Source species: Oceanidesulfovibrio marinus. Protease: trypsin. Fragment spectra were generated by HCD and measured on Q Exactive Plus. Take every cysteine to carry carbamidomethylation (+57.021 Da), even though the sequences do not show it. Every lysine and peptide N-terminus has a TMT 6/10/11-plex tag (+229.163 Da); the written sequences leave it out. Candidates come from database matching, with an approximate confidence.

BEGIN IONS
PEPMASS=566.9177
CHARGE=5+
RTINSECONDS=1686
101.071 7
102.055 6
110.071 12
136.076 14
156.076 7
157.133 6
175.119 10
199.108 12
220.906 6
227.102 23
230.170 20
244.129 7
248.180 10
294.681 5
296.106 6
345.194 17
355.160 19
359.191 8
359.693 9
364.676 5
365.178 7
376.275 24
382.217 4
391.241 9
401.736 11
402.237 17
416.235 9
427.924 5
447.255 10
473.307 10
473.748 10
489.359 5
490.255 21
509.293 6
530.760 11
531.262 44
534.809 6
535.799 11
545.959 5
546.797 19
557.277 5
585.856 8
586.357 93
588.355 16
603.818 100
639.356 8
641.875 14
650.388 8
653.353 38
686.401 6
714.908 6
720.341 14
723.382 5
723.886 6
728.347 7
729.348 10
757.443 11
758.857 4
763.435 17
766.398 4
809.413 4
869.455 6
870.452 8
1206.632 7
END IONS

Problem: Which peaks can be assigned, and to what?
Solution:
376.28 y1
588.36 y3
294.68 y3^2
473.31 y4^2
586.36 y6^2
391.24 y6^3
650.39 y7^2
714.91 y8^2
509.29 y9^3
763.44 b4
382.22 b4^2
490.26 b6^2
546.80 b7^2
1206.63 b8
603.82 b8^2
653.35 b9^2
766.40 b11^2
641.88 y7-NH3^2
199.11 internal PE-CO
227.10 internal PE
355.16 internal PEQ
101.07 Q immonium
102.06 E immonium
136.08 Y immonium
230.17 whole tag

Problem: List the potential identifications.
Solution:
1. RYVDSEINVPEQPEKPDK: 99%

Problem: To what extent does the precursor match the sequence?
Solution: The calculated m/z is 566.9169, so the error is +1.4 ppm.

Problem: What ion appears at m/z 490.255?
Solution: The ion observed at m/z 490.255 is b6^2. It represents the first 6 residues (RYVDSE), charge 2+.

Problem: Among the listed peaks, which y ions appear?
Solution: y1, y3, y4, y6, y7, y8 and y9.

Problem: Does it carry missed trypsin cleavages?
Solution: Count: 1. Location: after R1.